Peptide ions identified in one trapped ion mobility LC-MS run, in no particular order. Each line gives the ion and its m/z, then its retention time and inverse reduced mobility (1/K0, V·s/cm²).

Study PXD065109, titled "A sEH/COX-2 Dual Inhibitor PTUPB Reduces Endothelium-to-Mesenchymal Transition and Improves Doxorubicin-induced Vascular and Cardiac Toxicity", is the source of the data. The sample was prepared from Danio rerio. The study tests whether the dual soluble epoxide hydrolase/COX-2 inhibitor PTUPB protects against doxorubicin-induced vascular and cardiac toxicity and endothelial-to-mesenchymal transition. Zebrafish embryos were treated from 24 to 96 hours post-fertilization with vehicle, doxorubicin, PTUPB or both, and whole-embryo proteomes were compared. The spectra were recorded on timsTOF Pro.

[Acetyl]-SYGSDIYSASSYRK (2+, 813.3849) RT 53.0 min; 1/K0 = 1.056
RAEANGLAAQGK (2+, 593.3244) RT 17.6 min; 1/K0 = 0.864
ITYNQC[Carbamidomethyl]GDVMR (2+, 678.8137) RT 52.3 min; 1/K0 = 0.920
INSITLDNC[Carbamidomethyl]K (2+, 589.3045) RT 53.1 min; 1/K0 = 0.874
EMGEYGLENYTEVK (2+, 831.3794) RT 61.2 min; 1/K0 = 1.035
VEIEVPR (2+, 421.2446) RT 60.6 min; 1/K0 = 0.741
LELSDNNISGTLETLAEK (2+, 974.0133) RT 67.0 min; 1/K0 = 1.159
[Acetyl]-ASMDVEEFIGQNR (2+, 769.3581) RT 55.9 min; 1/K0 = 1.003
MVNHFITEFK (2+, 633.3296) RT 67.8 min; 1/K0 = 0.909
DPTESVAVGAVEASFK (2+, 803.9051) RT 62.5 min; 1/K0 = 1.110
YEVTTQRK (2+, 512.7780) RT 17.8 min; 1/K0 = 0.801
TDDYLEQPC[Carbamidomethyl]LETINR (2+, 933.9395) RT 59.2 min; 1/K0 = 1.079
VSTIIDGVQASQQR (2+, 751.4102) RT 55.2 min; 1/K0 = 0.970
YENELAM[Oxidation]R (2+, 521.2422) RT 53.2 min; 1/K0 = 0.856
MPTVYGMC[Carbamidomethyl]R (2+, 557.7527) RT 63.7 min; 1/K0 = 0.856
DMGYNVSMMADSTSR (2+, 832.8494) RT 56.0 min; 1/K0 = 1.007
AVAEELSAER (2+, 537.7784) RT 52.0 min; 1/K0 = 0.809
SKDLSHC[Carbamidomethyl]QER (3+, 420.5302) RT 2.8 min; 1/K0 = 0.712
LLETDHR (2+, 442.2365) RT 18.7 min; 1/K0 = 0.749
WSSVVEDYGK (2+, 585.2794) RT 58.9 min; 1/K0 = 0.858
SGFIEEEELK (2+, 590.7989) RT 62.7 min; 1/K0 = 0.904
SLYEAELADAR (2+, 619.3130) RT 61.0 min; 1/K0 = 0.897
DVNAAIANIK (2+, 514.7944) RT 53.7 min; 1/K0 = 0.833
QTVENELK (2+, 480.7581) RT 22.7 min; 1/K0 = 0.803
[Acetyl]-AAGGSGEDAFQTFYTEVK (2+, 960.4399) RT 56.1 min; 1/K0 = 1.181
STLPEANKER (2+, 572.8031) RT 19.1 min; 1/K0 = 0.866
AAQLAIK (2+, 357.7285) RT 25.0 min; 1/K0 = 0.692
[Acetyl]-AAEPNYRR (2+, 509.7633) RT 50.0 min; 1/K0 = 0.807
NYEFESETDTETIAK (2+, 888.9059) RT 53.0 min; 1/K0 = 1.056
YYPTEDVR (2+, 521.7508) RT 52.3 min; 1/K0 = 0.855
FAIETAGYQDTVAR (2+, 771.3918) RT 62.7 min; 1/K0 = 1.001
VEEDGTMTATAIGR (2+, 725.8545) RT 52.3 min; 1/K0 = 0.946
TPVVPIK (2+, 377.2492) RT 62.7 min; 1/K0 = 0.769
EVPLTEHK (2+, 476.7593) RT 20.8 min; 1/K0 = 0.806
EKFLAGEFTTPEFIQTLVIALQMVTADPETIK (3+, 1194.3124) RT 70.1 min; 1/K0 = 1.284
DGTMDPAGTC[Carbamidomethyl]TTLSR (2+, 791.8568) RT 49.8 min; 1/K0 = 0.995
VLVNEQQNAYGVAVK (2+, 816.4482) RT 56.2 min; 1/K0 = 1.079
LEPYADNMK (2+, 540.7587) RT 52.7 min; 1/K0 = 0.842
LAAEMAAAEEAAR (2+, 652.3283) RT 55.5 min; 1/K0 = 0.900
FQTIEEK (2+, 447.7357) RT 52.3 min; 1/K0 = 0.772
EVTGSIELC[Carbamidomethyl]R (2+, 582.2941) RT 54.4 min; 1/K0 = 0.850
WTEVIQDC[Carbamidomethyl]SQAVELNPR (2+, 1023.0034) RT 62.2 min; 1/K0 = 1.120